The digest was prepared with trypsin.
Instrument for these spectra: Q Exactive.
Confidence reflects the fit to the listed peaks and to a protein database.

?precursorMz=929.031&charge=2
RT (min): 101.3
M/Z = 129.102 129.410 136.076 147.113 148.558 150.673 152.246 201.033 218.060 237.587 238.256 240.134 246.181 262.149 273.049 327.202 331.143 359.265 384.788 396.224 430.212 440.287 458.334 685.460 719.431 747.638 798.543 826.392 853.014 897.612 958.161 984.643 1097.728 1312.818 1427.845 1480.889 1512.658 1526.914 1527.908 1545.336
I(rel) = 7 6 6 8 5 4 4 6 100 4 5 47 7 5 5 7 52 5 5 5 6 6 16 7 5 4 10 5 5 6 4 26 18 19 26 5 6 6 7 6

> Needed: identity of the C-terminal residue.
The residue is lysine (K).

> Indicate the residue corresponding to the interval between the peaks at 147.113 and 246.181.
gap=99.068; residue=valine (V); residue mass=99.068

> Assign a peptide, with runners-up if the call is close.
GC(cam)IVDSQLSVLNLVIVK
Estimated confidence: very high, 99%

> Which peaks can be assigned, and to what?
b2	218.060
b3	331.143
y9	984.643
y13	1427.845
y12	1312.818
y10	1097.728
y4	458.334
y7	798.543
y1	147.113
y2	246.181
y14+i	1527.908
y6	685.460
int. VLN	327.202
y1-H2O	129.102
y8	897.612
y14	1526.914
int. VLNL	440.287
b4	430.212
y3	359.265

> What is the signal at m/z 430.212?
The ion b4 gives the peak at m/z 430.212; it corresponds to the first 4 residues (GCIV), charge 1+.